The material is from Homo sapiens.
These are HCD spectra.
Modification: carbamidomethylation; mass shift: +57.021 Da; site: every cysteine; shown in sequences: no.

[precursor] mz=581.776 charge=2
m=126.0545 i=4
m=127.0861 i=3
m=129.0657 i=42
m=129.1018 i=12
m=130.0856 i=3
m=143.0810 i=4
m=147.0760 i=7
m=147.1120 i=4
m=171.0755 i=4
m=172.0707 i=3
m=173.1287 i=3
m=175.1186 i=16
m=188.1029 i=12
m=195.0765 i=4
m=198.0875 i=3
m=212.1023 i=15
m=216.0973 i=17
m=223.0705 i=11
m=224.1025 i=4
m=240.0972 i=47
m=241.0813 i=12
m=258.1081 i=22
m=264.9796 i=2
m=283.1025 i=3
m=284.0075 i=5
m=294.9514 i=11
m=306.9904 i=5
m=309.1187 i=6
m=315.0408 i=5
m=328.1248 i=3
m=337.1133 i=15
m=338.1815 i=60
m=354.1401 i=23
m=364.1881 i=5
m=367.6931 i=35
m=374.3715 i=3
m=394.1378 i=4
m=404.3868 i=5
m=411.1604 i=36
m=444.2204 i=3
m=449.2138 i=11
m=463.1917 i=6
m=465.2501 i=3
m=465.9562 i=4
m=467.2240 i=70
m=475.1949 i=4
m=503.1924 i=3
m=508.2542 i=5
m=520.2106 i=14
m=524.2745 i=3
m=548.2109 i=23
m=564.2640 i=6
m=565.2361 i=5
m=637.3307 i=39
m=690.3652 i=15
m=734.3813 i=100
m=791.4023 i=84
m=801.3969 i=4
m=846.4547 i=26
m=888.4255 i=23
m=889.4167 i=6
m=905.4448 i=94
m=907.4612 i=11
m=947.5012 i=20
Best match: EQNGPGLEYR
Reliability: almost certain
Also possible: nothing close
Matched intensity: 66%; Protein's organism: Homo sapiens; Observed mass: 1161.537 Da; Residues whose order the peaks leave open: E1-Q2, G6-L7
Peak assignments: 172.0707 [int(NG)], 175.1186 [y1], 212.1023 [int(GPG)], 240.0972 [b2-H2O], 241.0813 [b2-NH3], 258.1081 [b2], 338.1815 [y2], 354.1401 [b3-H2O], 367.6931 [y6++], 411.1604 [b4-H2O], 444.2204 [y8-H2O++], 449.2138 [y3-H2O], 467.2240 [y3], 508.2542 [y9-H2O++], 565.2361 [b6-H2O], 637.3307 [y5], 734.3813 [y6], 791.4023 [y7], 888.4255 [y8-NH3], 905.4448 [y8]